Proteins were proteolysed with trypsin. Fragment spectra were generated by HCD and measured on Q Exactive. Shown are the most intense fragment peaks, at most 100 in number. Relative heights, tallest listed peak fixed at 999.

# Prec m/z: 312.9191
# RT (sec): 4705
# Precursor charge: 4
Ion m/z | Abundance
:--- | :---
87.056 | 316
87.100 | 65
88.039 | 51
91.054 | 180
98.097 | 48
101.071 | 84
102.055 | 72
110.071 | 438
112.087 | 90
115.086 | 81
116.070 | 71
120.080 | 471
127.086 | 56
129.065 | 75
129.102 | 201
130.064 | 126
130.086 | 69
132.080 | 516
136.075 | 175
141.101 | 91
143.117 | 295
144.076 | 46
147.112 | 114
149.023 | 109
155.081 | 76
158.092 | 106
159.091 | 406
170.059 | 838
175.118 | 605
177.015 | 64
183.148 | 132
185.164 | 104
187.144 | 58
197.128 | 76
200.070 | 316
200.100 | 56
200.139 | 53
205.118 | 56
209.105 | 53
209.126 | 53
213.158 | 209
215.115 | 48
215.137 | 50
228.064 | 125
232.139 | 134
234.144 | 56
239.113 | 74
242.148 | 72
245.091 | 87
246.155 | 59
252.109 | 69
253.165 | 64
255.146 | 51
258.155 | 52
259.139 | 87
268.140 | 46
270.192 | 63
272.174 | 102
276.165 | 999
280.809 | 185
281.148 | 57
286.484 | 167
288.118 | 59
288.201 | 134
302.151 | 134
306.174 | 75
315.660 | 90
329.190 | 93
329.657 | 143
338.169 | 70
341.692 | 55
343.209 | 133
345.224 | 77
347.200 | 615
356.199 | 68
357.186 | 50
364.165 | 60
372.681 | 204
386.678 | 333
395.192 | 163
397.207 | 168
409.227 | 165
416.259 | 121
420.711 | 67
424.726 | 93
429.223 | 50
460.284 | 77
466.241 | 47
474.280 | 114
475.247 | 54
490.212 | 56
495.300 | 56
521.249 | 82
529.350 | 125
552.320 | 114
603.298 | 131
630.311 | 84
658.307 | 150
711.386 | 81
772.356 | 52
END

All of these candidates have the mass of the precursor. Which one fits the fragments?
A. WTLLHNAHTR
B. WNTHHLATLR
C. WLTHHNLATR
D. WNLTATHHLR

The answer is WLTHHNLATR, option C. Per candidate, the matched b and y ions number 3 for A, 4 for B, 10 for C and 2 for D.

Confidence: confident, 99%
Peak labels: 175.118 [y1]; 276.165 [y2]; 347.200 [y3]; 460.284 [y4]; 711.386 [y6]; 356.199 [y6++]; 424.726 [y7++]; 475.247 [y8++]; 338.169 [b5++]; 395.192 [b6++]; 158.092 [y1-NH3]; 258.155 [y2-H2O]; 259.139 [y2-NH3]; 329.190 [y3-H2O]; 466.241 [y8-H2O++]; 772.356 [b6-NH3]; 386.678 [b6-NH3++]; 272.174 [a2]; 490.212 [internal THHN]; 87.056 [immonium N]; 110.071 [immonium H]; 112.087 [immonium R-NH3]; 159.091 [immonium W]